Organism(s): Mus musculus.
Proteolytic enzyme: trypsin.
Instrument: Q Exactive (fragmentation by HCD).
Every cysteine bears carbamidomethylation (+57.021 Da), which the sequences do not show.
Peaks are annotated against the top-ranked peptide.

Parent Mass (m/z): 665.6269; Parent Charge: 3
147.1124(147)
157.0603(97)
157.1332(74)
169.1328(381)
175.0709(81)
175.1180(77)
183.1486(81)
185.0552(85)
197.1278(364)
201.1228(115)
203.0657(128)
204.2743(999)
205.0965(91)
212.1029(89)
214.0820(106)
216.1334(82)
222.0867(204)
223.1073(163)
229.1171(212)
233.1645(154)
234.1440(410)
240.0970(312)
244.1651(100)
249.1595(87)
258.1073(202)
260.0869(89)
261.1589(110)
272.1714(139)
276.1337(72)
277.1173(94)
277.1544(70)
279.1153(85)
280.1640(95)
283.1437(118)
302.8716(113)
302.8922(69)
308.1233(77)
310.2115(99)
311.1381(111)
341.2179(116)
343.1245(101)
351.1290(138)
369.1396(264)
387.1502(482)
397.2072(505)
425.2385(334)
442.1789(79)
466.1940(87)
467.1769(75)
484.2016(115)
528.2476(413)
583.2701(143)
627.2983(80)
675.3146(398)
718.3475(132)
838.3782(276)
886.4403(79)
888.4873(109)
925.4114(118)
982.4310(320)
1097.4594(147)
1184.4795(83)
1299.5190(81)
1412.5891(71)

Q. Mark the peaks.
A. 147.1124 y_1; 234.1440 y_2; 397.2072 y_3; 528.2476 y_4; 675.3146 y_5; 838.3782 y_6; 925.4114 y_7; 982.4310 y_8; 1097.4594 y_9; 1184.4795 y_10; 1299.5190 y_11; 1412.5891 y_12; 157.0603 b_1; 258.1073 b_2; 387.1502 b_3; 484.2016 b_4; 583.2701 b_5; 216.1334 y_2-H2O; 240.0970 b_2-H2O; 369.1396 b_3-H2O; 466.1940 b_4-H2O; 467.1769 b_4-NH3; 169.1328 internal-PV-CO; 175.0709 internal-DS-CO; 185.0552 internal-DS-H2O; 197.1278 internal-PV; 201.1228 internal-LD-CO; 203.0657 internal-DS; 229.1171 internal-LD; 260.0869 internal-SDG; 279.1153 internal-FM; 283.1437 internal-YF-CO; 308.1233 internal-GSY; 310.2115 internal-PVL; 311.1381 internal-YF; 425.2385 internal-PVLD; 442.1789 internal-YFM; 627.2983 internal-PVLDSD

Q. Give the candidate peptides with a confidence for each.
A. [Acetyl]-NTEPVLDSDGSYFMYSK (highly likely)

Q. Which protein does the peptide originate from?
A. Immunoglobulin heavy constant gamma 2A (Ighg2a, P01865), residues 275 to 291; the same sequence is also encoded elsewhere (other genes: 3).

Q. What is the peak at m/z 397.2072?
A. m/z 397.2072: y_3, the last 3 residues (YSK), charge 1+.